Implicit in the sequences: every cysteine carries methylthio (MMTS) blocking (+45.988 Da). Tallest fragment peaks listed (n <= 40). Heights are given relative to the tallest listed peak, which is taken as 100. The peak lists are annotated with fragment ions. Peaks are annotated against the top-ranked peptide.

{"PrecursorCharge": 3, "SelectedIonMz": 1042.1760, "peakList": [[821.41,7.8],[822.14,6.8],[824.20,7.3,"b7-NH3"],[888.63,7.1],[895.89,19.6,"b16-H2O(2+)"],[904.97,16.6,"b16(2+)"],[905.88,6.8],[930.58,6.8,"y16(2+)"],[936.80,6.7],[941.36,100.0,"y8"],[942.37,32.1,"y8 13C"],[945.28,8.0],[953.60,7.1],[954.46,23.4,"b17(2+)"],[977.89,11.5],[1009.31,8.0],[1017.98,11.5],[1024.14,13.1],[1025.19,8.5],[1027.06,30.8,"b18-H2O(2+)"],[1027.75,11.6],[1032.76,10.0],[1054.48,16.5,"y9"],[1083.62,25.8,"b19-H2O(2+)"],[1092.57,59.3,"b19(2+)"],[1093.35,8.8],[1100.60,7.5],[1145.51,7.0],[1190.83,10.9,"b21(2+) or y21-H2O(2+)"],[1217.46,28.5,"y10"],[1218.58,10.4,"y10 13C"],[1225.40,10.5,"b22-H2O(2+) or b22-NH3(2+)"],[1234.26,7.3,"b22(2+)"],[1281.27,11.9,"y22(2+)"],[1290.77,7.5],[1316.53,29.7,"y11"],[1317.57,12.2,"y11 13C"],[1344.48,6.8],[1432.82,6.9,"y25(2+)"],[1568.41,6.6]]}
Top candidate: FIMTAYNSLSHPMDTVVYLPVSYGQYK
Probability: 0.90
PTMs: none | Theoretical neutral mass: 3123.5086 Da | Precursor mass error: -0.8 ppm | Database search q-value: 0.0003 | Species: Bemisia tabaci | Stretches of unproven order: F1-I2, M3-A5, Y6-H11, P12-V16, P20-S22, Y23-K27

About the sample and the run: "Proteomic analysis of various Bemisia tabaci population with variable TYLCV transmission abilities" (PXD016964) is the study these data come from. Sample source (organism): Bemisia tabaci. Sample details: material: whole adult insects; medium: cotton seedlings. The proteins underwent trypsin digestion. MS used: LTQ Orbitrap Velos. Fragment masses are of low resolution, good to about 0.5 m/z.